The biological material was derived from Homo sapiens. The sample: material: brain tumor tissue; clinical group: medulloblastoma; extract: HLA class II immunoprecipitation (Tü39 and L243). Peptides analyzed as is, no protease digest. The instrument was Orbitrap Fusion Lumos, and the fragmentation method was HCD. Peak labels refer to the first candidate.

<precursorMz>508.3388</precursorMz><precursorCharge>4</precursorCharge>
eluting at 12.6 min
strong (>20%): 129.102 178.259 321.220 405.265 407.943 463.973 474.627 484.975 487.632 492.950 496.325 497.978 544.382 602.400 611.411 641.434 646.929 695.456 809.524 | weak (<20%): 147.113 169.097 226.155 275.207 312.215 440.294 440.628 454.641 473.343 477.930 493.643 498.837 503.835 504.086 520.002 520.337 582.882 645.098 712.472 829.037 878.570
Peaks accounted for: 147.113 -> y1, 275.207 -> y2, 473.343 -> y4, 544.382 -> y5, 641.434 -> y6, 321.220 -> y6++, 712.472 -> y7, 809.524 -> y8, 405.265 -> y8++, 646.929 -> y13++, 602.400 -> y18+++, 645.098 -> y19+++, 226.155 -> b2, 611.411 -> b12++, 407.943 -> b12+++, 440.294 -> b13+++, 695.456 -> b14++, 463.973 -> b14+++, 496.325 -> b15+++, 520.002 -> b16+++, 829.037 -> b17++, 878.570 -> b18++, 129.102 -> y1-H2O, 503.835 -> precursor-H2O++++, 504.086 -> precursor-NH3++++, 169.097 -> int. AP, 440.628 -> b13+++ iso1, 520.337 -> b16+++ iso1
Plausible peptides: {"PKGKKAKGKKVAPAPAVVKK": "confident, 99%"}
Mass error: +0.4 ppm
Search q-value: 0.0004
Protein match: Large ribosomal subunit protein eL8 (RPL7A, P62424)
Position in protein: 2-21
Organism: Homo sapiens
Order taken from the database: G3-K7, G8-A12